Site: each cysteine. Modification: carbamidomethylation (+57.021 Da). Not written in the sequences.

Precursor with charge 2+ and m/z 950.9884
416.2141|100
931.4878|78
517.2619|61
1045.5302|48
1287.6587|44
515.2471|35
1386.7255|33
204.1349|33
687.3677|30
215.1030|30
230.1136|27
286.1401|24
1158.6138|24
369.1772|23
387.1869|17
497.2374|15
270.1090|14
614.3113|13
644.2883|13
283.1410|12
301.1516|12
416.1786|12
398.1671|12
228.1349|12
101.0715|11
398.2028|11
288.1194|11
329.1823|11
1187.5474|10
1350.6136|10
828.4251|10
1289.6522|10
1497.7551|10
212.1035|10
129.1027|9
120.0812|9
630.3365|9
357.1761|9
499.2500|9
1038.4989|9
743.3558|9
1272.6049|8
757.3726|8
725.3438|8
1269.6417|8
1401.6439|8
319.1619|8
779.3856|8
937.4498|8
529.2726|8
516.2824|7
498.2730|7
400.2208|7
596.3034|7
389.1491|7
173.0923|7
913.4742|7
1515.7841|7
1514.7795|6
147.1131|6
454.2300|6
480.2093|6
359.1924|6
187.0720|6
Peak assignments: 416.2141 (y4); 931.4878 (y9); 517.2619 (y5); 1045.5302 (y10); 1287.6587 (y12); 515.2471 (b5); 1386.7255 (y13); 204.1349 (y2); 687.3677 (y7); 215.1030 (b2); 230.1136 (internal TQ); 286.1401 (b3); 1158.6138 (y11); 369.1772 (b4-H2O); 387.1869 (b4); 497.2374 (b5-H2O); 270.1090 (internal PDG); 614.3113 (b6); 301.1516 (y3-H2O); 416.1786 (internal DATQ); 228.1349 (internal QV); 101.0715 (immonium Q); 398.2028 (y4-H2O); 288.1194 (internal DAT); 329.1823 (internal TQV); 1497.7551 (y14-NH3); 212.1035 (internal NP); 129.1027 (y1-H2O); 120.0812 (immonium F); 357.1761 (internal QVE); 499.2500 (y5-H2O); 743.3558 (b7); 725.3438 (b7-H2O); 1269.6417 (y12-H2O); 319.1619 (y3); 516.2824 (internal PFGLT); 400.2208 (internal ATQV); 596.3034 (b6-H2O); 173.0923 (internal AT); 913.4742 (y9-H2O); 1515.7841 (y14+i); 1514.7795 (y14); 147.1131 (y1); 454.2300 (internal EINP); 359.1924 (a4); 187.0720 (internal DA)
Top candidate: VDATQVEINPFGLTPDGK, high, 99%
Monoisotopic mass: 1899.9578 Da
Error: +2.3 ppm
Share of listed intensity explained: 85%
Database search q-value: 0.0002

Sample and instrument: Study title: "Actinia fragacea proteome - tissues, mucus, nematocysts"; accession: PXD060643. The sample analysed here came from Actinia fragacea. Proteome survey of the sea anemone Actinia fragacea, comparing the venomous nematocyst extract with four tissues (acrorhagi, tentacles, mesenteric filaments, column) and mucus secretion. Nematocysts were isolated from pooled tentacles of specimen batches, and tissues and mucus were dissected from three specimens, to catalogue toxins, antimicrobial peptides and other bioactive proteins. Sample details: extract: SDT buffer protein extract, trypsin digest. The protease here was trypsin. Fragmentation: HCD; instrument: Q Exactive HF.